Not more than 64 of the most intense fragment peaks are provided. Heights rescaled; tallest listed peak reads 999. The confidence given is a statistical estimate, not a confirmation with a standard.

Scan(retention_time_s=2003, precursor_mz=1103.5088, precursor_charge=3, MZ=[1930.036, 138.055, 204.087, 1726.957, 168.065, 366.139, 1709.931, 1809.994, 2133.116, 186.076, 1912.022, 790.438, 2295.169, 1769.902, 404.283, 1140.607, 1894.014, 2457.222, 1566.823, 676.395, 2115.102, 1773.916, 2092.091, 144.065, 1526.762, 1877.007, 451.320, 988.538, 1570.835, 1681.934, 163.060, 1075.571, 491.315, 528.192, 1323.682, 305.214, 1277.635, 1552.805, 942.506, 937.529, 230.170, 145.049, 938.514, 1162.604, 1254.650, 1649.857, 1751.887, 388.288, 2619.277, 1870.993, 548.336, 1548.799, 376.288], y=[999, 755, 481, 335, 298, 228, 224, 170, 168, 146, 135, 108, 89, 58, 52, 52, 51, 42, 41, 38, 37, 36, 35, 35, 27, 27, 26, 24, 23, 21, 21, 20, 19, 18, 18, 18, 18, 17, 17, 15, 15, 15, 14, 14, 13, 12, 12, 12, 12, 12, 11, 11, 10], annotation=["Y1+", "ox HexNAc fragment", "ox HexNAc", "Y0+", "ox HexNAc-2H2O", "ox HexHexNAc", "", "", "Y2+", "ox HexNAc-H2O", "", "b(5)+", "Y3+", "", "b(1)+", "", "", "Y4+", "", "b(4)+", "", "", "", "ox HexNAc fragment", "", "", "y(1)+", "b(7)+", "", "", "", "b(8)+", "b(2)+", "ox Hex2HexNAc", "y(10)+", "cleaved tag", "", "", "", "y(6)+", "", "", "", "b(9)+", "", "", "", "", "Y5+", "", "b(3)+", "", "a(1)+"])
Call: [TMTpro]-VSGQNPTSSN[Glycan:HexNAc3Hex6]K[TMTpro]
ID confidence: fairly confident
Lower-ranked matches: -
Modified residues: a TMTpro tag on the N-terminus, an N-glycan of composition HexNAc3Hex6 on N10 and a TMTpro tag on K11; Elemental formula: C120[13C]14H224N20[15N]4O70; Monoisotopic mass: 3307.5057 Da; Error: -0.3 ppm; Protein match: Thy-1 membrane glycoprotein (Thy1, P01830); Residues whose order the peaks leave open: P6-T7

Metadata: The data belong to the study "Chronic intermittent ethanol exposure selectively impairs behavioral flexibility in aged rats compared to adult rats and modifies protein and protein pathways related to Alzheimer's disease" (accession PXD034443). Sample species: Rattus norvegicus. Digest: trypsin. Acquisition was done on Q Exactive HF.